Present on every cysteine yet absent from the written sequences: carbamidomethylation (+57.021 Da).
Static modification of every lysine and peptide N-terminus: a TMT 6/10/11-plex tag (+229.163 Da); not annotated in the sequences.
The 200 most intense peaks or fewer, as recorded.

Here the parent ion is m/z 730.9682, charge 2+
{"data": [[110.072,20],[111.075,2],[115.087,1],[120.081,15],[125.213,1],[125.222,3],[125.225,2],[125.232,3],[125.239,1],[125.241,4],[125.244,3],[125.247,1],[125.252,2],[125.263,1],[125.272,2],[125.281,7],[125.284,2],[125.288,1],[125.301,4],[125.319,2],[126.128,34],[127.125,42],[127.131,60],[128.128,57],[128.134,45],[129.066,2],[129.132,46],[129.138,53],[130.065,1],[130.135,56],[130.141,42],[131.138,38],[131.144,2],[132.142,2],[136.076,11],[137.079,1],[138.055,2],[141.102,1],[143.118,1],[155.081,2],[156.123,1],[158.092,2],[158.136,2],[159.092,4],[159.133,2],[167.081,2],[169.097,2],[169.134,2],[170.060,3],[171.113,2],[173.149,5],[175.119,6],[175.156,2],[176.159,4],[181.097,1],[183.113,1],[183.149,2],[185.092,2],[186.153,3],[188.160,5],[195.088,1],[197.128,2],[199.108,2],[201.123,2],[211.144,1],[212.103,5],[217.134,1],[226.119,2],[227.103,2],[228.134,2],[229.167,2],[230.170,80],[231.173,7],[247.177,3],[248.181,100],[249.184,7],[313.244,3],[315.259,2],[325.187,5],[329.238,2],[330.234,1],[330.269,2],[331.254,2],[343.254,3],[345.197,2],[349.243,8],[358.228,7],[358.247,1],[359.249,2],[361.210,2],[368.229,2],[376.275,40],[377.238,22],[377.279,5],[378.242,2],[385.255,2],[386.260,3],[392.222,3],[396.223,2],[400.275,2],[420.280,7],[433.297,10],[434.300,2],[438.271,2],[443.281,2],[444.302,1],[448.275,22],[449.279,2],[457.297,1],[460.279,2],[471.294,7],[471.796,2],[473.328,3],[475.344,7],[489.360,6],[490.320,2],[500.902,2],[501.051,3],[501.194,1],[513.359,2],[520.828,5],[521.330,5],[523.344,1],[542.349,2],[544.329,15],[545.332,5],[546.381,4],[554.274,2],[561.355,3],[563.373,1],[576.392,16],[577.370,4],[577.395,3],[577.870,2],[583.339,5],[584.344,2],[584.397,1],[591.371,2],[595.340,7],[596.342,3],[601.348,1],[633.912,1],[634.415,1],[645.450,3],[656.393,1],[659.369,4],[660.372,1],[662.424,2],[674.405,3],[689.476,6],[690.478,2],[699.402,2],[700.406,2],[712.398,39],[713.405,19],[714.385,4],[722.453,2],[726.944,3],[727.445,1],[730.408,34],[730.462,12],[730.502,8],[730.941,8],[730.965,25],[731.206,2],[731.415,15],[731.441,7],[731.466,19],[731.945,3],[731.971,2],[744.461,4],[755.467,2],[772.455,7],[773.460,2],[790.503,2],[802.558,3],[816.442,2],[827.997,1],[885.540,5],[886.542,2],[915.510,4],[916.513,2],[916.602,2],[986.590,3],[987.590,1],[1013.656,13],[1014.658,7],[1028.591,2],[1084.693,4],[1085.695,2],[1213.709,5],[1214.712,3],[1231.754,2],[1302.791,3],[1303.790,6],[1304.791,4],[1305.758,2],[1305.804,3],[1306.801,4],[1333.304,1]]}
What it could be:
1) FAPNLITVK (99%)
Modifications: only the fixed ones; Molecular formula: C64[13C]8H119N13[15N]2O16; Intensity explained: 55%; Backbone bonds with an ion: 8 of 8; Protein: RNA polymerase II subunit A C-terminal domain phosphatase (CTDP1, A0A8C5ADZ3); Location: 306-314; Measured neutral mass: 1459.922 Da; Residues whose order the peaks leave open: none
Fragment annotation: tag ion 230.170, tag reporter 127.131, tag reporter 128.128, tag reporter 130.135, tag reporter 129.138, tag reporter 129.132, tag reporter 128.134, tag reporter 130.141, tag reporter 127.125, y1+ 376.275, tag reporter 131.138, tag reporter 126.128, precursor++ 730.965, b1+ 377.238, b2+ 448.275, y3+ 576.392, imm. F 120.081, y7+ 1013.656, a1+ 349.243, b5+ 772.455, a2+ 420.280, y2+ 475.344, y7+ M+1 1014.658, tag ion M+1 231.173, y4+ 689.476, b6+ 885.540, y1+ M+1 377.279, internal-PNL 325.187, b4+ 659.369, y8+ 1084.693, a5+ 744.461, y3+ M+1 577.395, y5+ 802.558, b7+ 986.590, b5+ M+1 773.460, b2+ M+1 449.279, internal-APNL 396.223, b1+ M+1 378.242, tag reporter 131.144, y8+ M+1 1085.695, y4+ M+1 690.478, b6+ M+1 886.542, y1-NH3+ 359.249, y6+ 916.602, internal-PNLI 438.271, tag reporter M+1 132.142, precursor-NH3++ 722.453, b7+ M+1 987.590, b4+ M+1 660.372

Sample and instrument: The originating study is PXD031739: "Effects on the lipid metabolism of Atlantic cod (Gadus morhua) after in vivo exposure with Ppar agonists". Species: Gadus morhua. Proteins were subjected to digestion with trypsin. These are HCD spectra acquired on Q Exactive.